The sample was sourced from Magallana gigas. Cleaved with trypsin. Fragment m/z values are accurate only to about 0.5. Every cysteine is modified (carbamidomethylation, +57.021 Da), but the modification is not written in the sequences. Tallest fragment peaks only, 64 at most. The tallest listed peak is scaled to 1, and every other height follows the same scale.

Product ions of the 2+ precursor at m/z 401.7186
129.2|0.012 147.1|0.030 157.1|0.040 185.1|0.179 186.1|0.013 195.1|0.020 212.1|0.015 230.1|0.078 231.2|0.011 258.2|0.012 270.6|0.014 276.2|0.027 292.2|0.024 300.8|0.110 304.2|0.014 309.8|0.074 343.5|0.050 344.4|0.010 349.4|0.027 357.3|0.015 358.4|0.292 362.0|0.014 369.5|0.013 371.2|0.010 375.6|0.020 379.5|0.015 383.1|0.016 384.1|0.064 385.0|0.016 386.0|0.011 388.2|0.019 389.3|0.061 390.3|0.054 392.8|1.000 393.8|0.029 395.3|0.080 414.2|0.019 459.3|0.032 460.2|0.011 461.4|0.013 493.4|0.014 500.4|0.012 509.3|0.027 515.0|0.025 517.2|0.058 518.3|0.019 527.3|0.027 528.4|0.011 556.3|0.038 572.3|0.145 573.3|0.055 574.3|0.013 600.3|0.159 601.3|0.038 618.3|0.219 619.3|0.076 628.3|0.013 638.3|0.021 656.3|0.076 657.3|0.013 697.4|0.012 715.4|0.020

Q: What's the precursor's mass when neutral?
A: Result 801.423 Da; calc: (m/z − 1.00728) × 2.

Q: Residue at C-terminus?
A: Lysine, i.e. K.

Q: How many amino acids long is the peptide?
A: A total of 7 residues.

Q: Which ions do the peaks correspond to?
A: 147.1: y1 +K | 276.2: y2 +E | 389.3: y3 +I | 517.2: y4 +Q | 618.3: y5 +T | 309.8: y5++ | 715.4: y6 +P | 358.4: y6++ | 185.1: b2 +SP | 527.3: b5 +TQI | 656.3: b6 +E | 600.3: y5-H2O | 300.8: y5-H2O++ | 509.3: b5-H2O | 638.3: b6-H2O | 157.1: a2 | 392.8: precursor-H2O++ | 518.3: y4 M+1 | 528.4: b5 M+1 | 619.3: y5 M+1 | 657.3: b6 M+1

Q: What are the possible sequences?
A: SPTQIEK
Assignment confidence: 99%

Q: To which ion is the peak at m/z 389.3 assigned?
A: m/z 389.3: y3, the last 3 residues (IEK), charge 1+.

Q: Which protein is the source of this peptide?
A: Nucleoporin NUP188 (A0A8W8KR43), residues 570 to 576 (not unique: other genes encoding it, 2).

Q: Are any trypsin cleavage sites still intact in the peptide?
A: No, none.

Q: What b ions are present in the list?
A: b2, b5 and b6.